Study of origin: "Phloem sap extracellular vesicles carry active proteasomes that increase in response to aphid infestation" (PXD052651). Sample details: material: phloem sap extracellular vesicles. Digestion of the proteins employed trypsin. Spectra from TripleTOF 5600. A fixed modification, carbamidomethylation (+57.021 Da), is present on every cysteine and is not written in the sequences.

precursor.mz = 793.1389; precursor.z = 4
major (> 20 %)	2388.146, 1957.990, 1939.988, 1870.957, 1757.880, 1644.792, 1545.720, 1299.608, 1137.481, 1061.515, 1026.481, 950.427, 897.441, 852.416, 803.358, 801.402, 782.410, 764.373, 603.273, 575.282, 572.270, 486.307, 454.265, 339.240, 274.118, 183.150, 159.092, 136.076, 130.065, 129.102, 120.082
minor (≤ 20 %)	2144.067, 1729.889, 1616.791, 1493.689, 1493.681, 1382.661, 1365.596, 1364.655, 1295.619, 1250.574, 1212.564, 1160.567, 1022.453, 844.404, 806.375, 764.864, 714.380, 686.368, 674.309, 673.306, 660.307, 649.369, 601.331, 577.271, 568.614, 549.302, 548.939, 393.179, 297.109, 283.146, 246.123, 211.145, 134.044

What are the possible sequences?
KPVSHHDPYPHSYVLISWEDPLKFYD
Chance of being right: 99%

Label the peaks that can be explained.
- 120.08: F immonium
- 134.04: y1
- 136.08: Y immonium
- 159.09: W immonium
- 183.15: int. PL-CO
- 211.15: int. PL
- 246.12: int. SW-CO
- 274.12: int. SW
- 297.11: y2
- 339.24: int. PLK
- 454.27: int. DPLK
- 486.31: int. PLKF
- 548.94: b14+++
- 572.27: y4
- 649.37: int. PLKFY
- 673.31: int. PVSHHD
- 686.37: b6
- 764.37: b13-H2O++
- 764.86: b13-NH3++
- 782.41: y6
- 801.40: b7
- 897.44: y7
- 1026.48: y8
- 1061.52: b9
- 1212.56: y9
- 1295.62: b11
- 1299.61: y10
- 1364.66: b12-H2O
- 1382.66: b12
- 1545.72: b13
- 1616.79: a14
- 1644.79: b14
- 1729.89: a15
- 1757.88: b15
- 1870.96: b16
- 1939.99: b17-H2O
- 1957.99: b17
- 2144.07: b18
- 2388.15: b20

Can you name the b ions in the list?
b6, b7, b9, b11, b12, b13, b14, b15, b16, b17, b18 and b20.

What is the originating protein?
Cystatin Hv-CPI6 (E5676_scaffold836G00250, A0A5A7SX36), residues 78 to 103.